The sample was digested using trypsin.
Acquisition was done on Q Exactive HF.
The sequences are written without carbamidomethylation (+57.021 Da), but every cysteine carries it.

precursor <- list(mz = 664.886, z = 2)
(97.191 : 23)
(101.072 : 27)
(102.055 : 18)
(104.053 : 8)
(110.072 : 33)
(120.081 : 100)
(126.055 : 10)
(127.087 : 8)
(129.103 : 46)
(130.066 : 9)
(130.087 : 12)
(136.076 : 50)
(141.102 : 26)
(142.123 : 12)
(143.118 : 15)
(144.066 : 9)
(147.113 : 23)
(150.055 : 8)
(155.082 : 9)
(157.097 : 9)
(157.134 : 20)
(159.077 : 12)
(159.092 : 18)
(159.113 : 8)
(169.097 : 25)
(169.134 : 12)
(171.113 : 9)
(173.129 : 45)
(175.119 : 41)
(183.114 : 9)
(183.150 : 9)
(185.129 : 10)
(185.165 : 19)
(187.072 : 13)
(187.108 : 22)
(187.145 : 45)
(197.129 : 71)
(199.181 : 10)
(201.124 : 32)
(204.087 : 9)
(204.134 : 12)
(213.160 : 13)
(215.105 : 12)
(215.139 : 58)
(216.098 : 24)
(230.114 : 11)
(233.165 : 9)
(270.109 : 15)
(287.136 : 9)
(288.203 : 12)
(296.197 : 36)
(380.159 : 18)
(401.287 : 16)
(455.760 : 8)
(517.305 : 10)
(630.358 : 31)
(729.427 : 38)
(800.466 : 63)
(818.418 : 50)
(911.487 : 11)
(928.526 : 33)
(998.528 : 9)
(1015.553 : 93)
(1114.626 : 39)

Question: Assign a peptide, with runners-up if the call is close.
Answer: ITVSQAVNDIIR
Est. probability: 99%

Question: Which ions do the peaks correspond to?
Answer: Imm-Q 101.072; y1 175.119; a2 187.145; b2-H2O 197.129; b2 215.139; internal SQA 287.136; y2 288.203; b3-H2O 296.197; y3 401.287; y8-H2O++ 455.760; y5 630.358; y6 729.427; y7 800.466; y8 928.526; y9-NH3 998.528; y9 1015.553; y10 1114.626

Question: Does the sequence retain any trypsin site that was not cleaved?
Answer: No missed sites.

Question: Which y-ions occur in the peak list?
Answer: y1, y2, y3, y5, y6, y7, y8, y9 and y10.

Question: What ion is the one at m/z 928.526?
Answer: m/z 928.526 corresponds to y8, i.e. the last 8 residues (QAVNDIIR), charge 1+.

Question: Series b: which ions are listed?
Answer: b2.